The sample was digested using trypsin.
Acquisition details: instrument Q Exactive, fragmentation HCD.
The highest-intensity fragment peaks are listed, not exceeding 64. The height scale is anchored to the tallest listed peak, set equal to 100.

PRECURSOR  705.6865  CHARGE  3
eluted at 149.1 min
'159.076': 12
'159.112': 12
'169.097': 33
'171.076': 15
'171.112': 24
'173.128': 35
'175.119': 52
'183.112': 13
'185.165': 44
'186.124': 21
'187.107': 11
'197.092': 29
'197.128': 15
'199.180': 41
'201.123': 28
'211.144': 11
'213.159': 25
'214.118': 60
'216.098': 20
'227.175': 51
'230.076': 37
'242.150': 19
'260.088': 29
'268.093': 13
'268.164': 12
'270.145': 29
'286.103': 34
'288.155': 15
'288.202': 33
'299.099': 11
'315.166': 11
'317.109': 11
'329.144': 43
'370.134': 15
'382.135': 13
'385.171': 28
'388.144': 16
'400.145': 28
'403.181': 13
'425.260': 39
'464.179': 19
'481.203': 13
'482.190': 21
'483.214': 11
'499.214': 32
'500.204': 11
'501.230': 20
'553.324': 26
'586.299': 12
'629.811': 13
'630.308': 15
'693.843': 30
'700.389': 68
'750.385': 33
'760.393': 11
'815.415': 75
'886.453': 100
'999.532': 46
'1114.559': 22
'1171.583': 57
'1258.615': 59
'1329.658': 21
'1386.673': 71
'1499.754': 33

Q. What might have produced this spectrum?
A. VNDSTVLGASGDLADFQHLR
Reliability: secure

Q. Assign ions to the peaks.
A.
- 159.08: AS internal
- 171.11: LG internal
- 173.13: TV-CO internal
- 175.12: y1
- 183.11: TV-H2O internal
- 185.17: VL-CO internal
- 186.12: a2
- 197.09: b2-NH3
- 201.12: TV internal
- 213.16: VL internal
- 214.12: b2
- 216.10: GAS internal
- 230.08: ND internal
- 242.15: LGA internal
- 260.09: SGD internal
- 270.15: STV-H2O internal
- 288.16: STV internal
- 288.20: y2
- 299.10: NDS-H2O internal
- 317.11: NDS internal
- 329.14: b3
- 403.18: DSTV internal
- 425.26: y3
- 499.21: b5-H2O
- 500.20: b5-NH3
- 553.32: y4
- 586.30: y10^2
- 629.81: y11^2
- 630.31: y11^2+i
- 693.84: y13^2
- 700.39: y5
- 750.39: y14^2
- 815.42: y6
- 886.45: y7
- 999.53: y8
- 1114.56: y9
- 1171.58: y10
- 1258.62: y11
- 1329.66: y12
- 1386.67: y13
- 1499.75: y14